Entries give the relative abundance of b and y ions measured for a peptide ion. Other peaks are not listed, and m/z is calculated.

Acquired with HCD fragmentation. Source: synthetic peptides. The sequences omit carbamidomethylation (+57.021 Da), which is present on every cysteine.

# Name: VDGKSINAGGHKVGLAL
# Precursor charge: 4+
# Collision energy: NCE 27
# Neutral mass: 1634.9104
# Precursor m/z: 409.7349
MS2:
{132.102, 639} [y1],
{203.139, 290} [y2],
{215.103, 130} [b2],
{357.693, 10} [b7^2],
{369.237, 70} [y7^2],
{397.748, 40} [y8^2],
{426.259, 80} [y9^2],
{455.605, 40} [y14^3],
{461.777, 70} [y10^2],
{474.612, 360} [y15^3],
{502.279, 40} [b16^3],
{512.955, 999} [y16^3],
{518.799, 110} [y11^2],
{575.341, 40} [y12^2],
{582.810, 30} [b12^2],
{600.408, 50} [y6],
{618.857, 290} [y13^2],
{660.855, 10} [b14^2],
{682.904, 10} [y14^2],
{711.415, 10} [y15^2],
{714.378, 10} [b7],
{737.467, 20} [y7],
{794.488, 20} [y8],
{851.510, 40} [y9],
{922.547, 20} [y10],
{1036.590, 20} [y11]

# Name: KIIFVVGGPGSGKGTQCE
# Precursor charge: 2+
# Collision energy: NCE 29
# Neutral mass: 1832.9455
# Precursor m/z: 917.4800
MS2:
{148.060, 40} [y1],
{242.186, 130} [b2],
{308.091, 280} [y2],
{355.270, 300} [b3],
{436.150, 50} [y3],
{502.339, 190} [b4],
{594.219, 30} [y5],
{601.407, 559} [b5],
{700.476, 440} [b6],
{722.314, 140} [y6],
{757.497, 160} [b7],
{763.938, 50} [b16^2],
{779.335, 240} [y7],
{814.519, 220} [b8],
{843.953, 40} [b17^2],
{853.433, 70} [y17^2],
{866.367, 100} [y8],
{923.389, 50} [y9],
{968.593, 40} [b10],
{1020.441, 440} [y10],
{1055.625, 60} [b11],
{1077.463, 360} [y11],
{1134.484, 999} [y12],
{1233.553, 549} [y13],
{1240.741, 40} [b13],
{1332.621, 140} [y14],
{1479.690, 110} [y15]

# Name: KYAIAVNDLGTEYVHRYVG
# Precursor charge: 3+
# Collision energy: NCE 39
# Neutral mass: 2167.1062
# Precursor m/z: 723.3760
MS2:
{292.166, 118} [b2],
{316.169, 157} [y5^2],
{363.203, 274} [b3],
{438.235, 39} [b8^2],
{447.235, 39} [y7^2],
{476.287, 216} [b4],
{494.272, 510} [y4],
{511.756, 39} [y8^2],
{547.324, 353} [b5],
{631.331, 999} [y5],
{638.333, 59} [b12^2],
{646.392, 235} [b6],
{730.399, 588} [y6],
{760.435, 78} [b7],
{875.462, 431} [b8],
{893.463, 627} [y7],
{988.546, 39} [b9],
{1022.505, 235} [y8],
{1045.568, 39} [b10],
{1123.553, 176} [y9],
{1180.575, 608} [y10],
{1275.658, 39} [b12],
{1293.659, 157} [y11],
{1408.686, 59} [y12],
{1522.729, 39} [y13]

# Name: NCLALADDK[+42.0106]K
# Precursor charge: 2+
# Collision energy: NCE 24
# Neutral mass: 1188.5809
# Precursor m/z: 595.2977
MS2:
{147.113, 110} [y1],
{275.081, 659} [b2],
{317.218, 150} [y2],
{388.165, 470} [b3],
{432.245, 50} [y3],
{459.202, 280} [b4],
{538.276, 120} [y9^2],
{547.272, 170} [y4],
{572.286, 90} [b5],
{618.309, 519} [y5],
{731.393, 609} [y6],
{802.430, 999} [y7],
{915.515, 729} [y8]

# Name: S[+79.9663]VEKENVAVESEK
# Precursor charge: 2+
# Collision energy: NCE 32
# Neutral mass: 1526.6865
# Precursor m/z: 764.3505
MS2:
{147.113, 220} [y1],
{267.074, 50} [b2],
{276.155, 120} [y2],
{363.187, 519} [y3],
{396.117, 40} [b3],
{492.230, 460} [y4],
{566.796, 669} [y10^2],
{591.298, 250} [y5],
{631.317, 260} [y11^2],
{662.336, 619} [y6],
{680.851, 90} [y12^2],
{761.404, 260} [y7],
{866.366, 30} [b7],
{875.447, 509} [y8],
{1004.490, 999} [y9],
{1132.584, 500} [y10],
{1261.627, 140} [y11]

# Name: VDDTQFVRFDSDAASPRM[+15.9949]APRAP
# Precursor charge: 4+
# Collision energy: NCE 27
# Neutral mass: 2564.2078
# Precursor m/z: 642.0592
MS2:
{116.071, 10} [y1],
{187.108, 120} [y2],
{215.103, 180} [b2],
{330.130, 60} [b3],
{419.212, 10} [y12^3],
{431.177, 30} [b4],
{481.241, 10} [b8^2],
{535.282, 20} [y10^2],
{559.236, 20} [b5],
{570.801, 100} [y11^2],
{587.621, 80} [y16^3],
{620.644, 90} [y17^3],
{628.314, 20} [y12^2],
{636.634, 10} [b17^3],
{669.667, 220} [y18^3],
{671.830, 70} [y13^2],
{706.304, 10} [b6],
{712.353, 220} [y19^3],
{729.344, 80} [y14^2],
{746.036, 300} [y20^3],
{784.378, 819} [y21^3],
{802.878, 30} [y15^2],
{817.389, 100} [b22^3],
{822.720, 999} [y22^3]

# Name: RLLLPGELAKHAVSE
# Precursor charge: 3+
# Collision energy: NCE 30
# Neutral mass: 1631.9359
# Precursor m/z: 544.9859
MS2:
{148.060, 390} [y1],
{235.092, 999} [y2],
{383.277, 240} [b3],
{427.740, 80} [y8^2],
{496.361, 759} [b4],
{542.257, 90} [y5],
{569.299, 90} [y11^2],
{614.880, 160} [b11^2],
{650.398, 779} [b12^2],
{670.352, 150} [y6],
{699.933, 839} [b13^2],
{741.389, 240} [y7],
{779.477, 380} [b7],
{854.473, 100} [y8],
{892.561, 90} [b8],
{963.599, 140} [b9]

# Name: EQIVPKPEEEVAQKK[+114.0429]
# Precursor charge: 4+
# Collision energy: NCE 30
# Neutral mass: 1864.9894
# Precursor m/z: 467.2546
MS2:
{258.108, 490} [b2],
{259.158, 20} [y3^2],
{261.156, 240} [y1],
{294.677, 130} [y4^2],
{344.211, 70} [y5^2],
{371.193, 150} [b3],
{389.251, 320} [y2],
{391.203, 260} [y9^3],
{461.256, 90} [b8^2],
{466.253, 390} [y11^3],
{470.261, 60} [b4],
{517.309, 300} [y3],
{525.777, 30} [b9^2],
{586.301, 829} [y9^2],
{588.346, 999} [y4],
{650.349, 180} [y10^2],
{687.415, 240} [y5],
{698.875, 959} [y11^2],
{748.409, 110} [y12^2],
{816.457, 60} [y6],
{945.500, 80} [y7],
{1074.543, 40} [y8],
{1171.595, 290} [y9],
{1179.589, 20} [b10]